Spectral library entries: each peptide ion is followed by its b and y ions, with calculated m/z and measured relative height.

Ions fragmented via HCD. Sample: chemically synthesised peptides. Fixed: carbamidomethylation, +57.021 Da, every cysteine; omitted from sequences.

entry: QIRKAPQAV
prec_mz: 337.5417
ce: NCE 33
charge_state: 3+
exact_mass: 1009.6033
ms2:
  118.086: 999  # y1
  189.123: 277  # y2
  242.150: 34  # b2
  299.195: 73  # b5++
  347.722: 520  # b6++
  398.251: 492  # b3
  411.751: 61  # b7++
  526.346: 130  # b4
  597.383: 403  # b5
  694.436: 115  # b6

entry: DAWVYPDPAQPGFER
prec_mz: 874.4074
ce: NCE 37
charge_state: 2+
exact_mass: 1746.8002
ms2:
  175.119: 60  # y1
  187.071: 39  # b2
  304.162: 10  # y2
  373.151: 375  # b3
  451.230: 27  # y3
  472.219: 75  # b4
  605.304: 198  # y5
  733.363: 39  # y6
  804.400: 12  # y7
  901.453: 999  # y8
  1016.480: 34  # y9
  1113.532: 251  # y10
  1276.596: 117  # y11
  1375.664: 14  # y12

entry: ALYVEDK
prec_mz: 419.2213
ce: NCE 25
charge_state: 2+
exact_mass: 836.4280
ms2:
  147.113: 103  # y1
  185.128: 239  # b2
  262.140: 110  # y2
  327.161: 82  # y5++
  348.192: 43  # b3
  383.703: 41  # y6++
  391.182: 126  # y3
  490.251: 201  # y4
  653.314: 999  # y5
  766.398: 51  # y6

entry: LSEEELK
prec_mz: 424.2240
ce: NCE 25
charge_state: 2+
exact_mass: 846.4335
ms2:
  147.113: 63  # y1
  201.123: 191  # b2
  259.645: 2  # y4++
  260.197: 76  # y2
  330.166: 12  # b3
  367.682: 20  # y6++
  389.239: 42  # y3
  518.282: 123  # y4
  588.251: 36  # b5
  647.325: 408  # y5
  701.335: 4  # b6
  734.357: 999  # y6